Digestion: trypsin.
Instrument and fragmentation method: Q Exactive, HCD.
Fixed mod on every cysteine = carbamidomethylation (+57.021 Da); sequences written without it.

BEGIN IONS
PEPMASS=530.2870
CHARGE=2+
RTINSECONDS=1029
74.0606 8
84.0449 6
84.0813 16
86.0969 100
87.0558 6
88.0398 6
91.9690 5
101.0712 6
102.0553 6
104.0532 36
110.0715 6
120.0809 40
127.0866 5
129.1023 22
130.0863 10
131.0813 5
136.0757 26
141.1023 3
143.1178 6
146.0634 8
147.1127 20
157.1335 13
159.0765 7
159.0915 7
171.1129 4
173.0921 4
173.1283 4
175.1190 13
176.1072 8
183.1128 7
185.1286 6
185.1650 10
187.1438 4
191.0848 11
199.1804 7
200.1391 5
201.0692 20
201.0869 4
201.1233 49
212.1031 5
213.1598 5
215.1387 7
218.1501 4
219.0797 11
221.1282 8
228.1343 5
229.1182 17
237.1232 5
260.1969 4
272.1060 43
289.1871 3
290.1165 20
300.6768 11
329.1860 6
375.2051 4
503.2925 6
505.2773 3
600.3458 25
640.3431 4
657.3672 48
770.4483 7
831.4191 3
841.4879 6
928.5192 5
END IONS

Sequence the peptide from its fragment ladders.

Precursor: m/z 530.2870; charge: 2+; neutral mass: 1058.559 Da.

y ions in order from the C-terminus, measured from water plus a proton (19.018):
y1 175.1190: +156.1012 = R
y(n) 503.2925: +328.1735 = a stretch that the mass alone does not identify
y(n) 600.3458: +97.0533 = P
y(n) 657.3672: +57.0214 = G
y(n) 770.4483: +113.0811 = L/I
y(n) 841.4879: +71.0396 = A
y(n) 928.5192: +87.0313 = S
Whole peptide (MH+) minus the last y ion: 131.05 = M

b series, read from the N-terminus, beginning at a proton (1.007):
b2 219.0797: +218.0724 = tentatively A + M(+15.99), or M + S, order unknown
b3 290.1165: +71.0368 = A

Sequence with mass gaps: MSALGP<gap 328.1735>R. I and L are not distinguished.

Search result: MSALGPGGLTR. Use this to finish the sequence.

328.1735 Da is GGLT, whose residues add up to 328.175.
Calculated mass 1058.554 Da; observed 1058.559 Da.

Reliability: 99%
Fragment ions:
y1+ 175.1190
y5+ 503.2925
y6+ 600.3458
y6++ 300.6768
y7+ 657.3672
y7++ 329.1860
y8+ 770.4483
y9+ 841.4879
y10+ 928.5192
b2+ 219.0797
b3+ 290.1165
y7-NH3+ 640.3431
b2-H2O+ 201.0692
b3-H2O+ 272.1060
a2+ 191.0848
internal SA-CO 131.0813
internal LG-CO 143.1178
internal AL-CO 157.1335
internal SA 159.0765
internal LG 171.1129
internal AL 185.1286
internal LT-CO 187.1438
internal GPG 212.1031
internal LT 215.1387
internal GGL 228.1343
immonium T 74.0606
immonium L/I 86.0969
immonium M 104.0532